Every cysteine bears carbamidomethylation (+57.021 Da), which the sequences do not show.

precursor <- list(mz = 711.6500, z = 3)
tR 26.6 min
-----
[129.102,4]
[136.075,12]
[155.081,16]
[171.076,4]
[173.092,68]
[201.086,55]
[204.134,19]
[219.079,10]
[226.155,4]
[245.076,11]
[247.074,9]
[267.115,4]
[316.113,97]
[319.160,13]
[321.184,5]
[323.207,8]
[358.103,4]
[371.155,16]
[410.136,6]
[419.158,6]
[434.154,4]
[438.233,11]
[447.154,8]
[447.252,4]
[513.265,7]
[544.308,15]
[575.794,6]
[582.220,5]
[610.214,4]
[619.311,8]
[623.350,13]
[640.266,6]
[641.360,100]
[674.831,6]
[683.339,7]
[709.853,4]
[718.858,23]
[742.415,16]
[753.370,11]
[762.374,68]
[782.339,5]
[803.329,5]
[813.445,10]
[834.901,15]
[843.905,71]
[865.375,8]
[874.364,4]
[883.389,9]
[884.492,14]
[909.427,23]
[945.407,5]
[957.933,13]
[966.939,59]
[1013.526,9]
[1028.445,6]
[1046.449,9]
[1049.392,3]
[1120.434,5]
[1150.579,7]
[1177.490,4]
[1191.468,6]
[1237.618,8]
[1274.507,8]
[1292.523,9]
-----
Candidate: AEDMYSAQSHQ[Deamidated]AATPPKDGK
Est. probability: 0.90
Other contenders: none in contention
Molecular formula: C89H137N25O34S
Mass error: -9.3 ppm
Protein match: G-protein coupled receptor family C group 5 member C (GPRC5C, Q9NQ84)
Organism: Homo sapiens
Order taken from the database: A1-E2, Q11-A12, G19-K20
Annotated peaks: y1-H2O 129.102; Imm-Y 136.075; a2 173.092; b2 201.086; y2 204.134; DM-CO internal 219.079; PK internal 226.155; ED internal 245.076; DM internal 247.074; b3 316.113; y3 319.160; y6²⁺ 321.184; PPK internal 323.207; DMY internal 410.136; a4 419.158; PPKD internal 438.233; b4 447.154; y4 447.252; y5 544.308; y11²⁺ 575.794; a5 582.220; b5 610.214; y12²⁺ 619.311; y6-H2O 623.350; y6 641.360; y13-NH3²⁺ 674.831; y13²⁺ 683.339; y14-H2O²⁺ 709.853; y14²⁺ 718.858; y7 742.415; y15-H2O²⁺ 753.370; y15²⁺ 762.374; y8 813.445; y16-H2O²⁺ 834.901; y16²⁺ 843.905; y17²⁺ 909.427; y18-H2O²⁺ 957.933; y18²⁺ 966.939; y10 1013.526; b10 1120.434; y11 1150.579; y12 1237.618

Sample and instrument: The sample derives from Homo sapiens. Protease used: trypsin. Fragmentation was done with HCD.